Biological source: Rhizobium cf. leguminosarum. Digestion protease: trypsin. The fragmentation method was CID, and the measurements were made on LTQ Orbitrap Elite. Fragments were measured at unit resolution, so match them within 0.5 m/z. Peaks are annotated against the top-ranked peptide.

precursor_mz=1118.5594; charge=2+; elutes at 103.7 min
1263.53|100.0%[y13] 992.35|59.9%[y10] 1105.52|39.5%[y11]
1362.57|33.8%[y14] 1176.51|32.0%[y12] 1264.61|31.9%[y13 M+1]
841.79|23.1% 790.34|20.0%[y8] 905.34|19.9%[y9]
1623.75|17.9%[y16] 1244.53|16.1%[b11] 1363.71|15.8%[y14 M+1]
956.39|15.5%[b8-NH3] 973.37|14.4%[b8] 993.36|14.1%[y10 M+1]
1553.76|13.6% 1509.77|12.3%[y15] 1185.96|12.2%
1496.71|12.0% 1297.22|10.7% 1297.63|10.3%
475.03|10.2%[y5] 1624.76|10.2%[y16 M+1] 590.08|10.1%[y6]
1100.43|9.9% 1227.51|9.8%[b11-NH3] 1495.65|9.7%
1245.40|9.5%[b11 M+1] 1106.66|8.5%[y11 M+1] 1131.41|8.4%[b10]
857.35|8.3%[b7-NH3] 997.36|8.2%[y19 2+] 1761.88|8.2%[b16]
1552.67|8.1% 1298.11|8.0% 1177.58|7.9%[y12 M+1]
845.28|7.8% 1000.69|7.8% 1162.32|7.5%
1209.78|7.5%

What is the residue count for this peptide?
21 residues in total.

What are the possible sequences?
IELQENFVSALSDSIDSGVGR
Confidence in the match: confident

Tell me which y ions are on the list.
y5, y6, y8, y9, y10, y11, y12, y13, y14, y15, y16 and y19.

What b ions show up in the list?
b8, b10, b11 and b16.

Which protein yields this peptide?
Flagellin (GGE66_001254, A0A7W9ZPZ5, Rhizobium leguminosarum), residues 239 to 259 (shared; other genes: 11).